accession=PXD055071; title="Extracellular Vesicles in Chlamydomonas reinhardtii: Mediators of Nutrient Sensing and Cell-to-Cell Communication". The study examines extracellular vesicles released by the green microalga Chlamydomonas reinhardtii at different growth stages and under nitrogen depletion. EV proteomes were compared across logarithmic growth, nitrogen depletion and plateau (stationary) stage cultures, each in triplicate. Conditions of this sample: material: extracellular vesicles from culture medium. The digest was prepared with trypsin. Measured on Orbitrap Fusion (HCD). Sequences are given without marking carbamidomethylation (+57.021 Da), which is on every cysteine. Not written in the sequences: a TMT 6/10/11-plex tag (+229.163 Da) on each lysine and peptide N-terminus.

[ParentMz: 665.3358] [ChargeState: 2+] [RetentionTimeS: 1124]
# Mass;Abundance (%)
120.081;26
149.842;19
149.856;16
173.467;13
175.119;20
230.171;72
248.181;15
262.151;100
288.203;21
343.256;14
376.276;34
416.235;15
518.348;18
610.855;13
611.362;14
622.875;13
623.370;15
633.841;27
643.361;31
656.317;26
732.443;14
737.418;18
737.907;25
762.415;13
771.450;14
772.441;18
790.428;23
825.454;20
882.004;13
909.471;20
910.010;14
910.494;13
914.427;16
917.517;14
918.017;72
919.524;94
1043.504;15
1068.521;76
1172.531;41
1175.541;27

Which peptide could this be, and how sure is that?
ADNLFYDSR
Probability correct: 99%
Alternative assignments: none found

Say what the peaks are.
120.081 (imm F) | 175.119 (y(1)) | 230.171 (intact tag) | 262.151 (y(2)) | 416.235 (b(2)) | 643.361 (b(4)) | 790.428 (b(5)) | 1068.521 (b(7))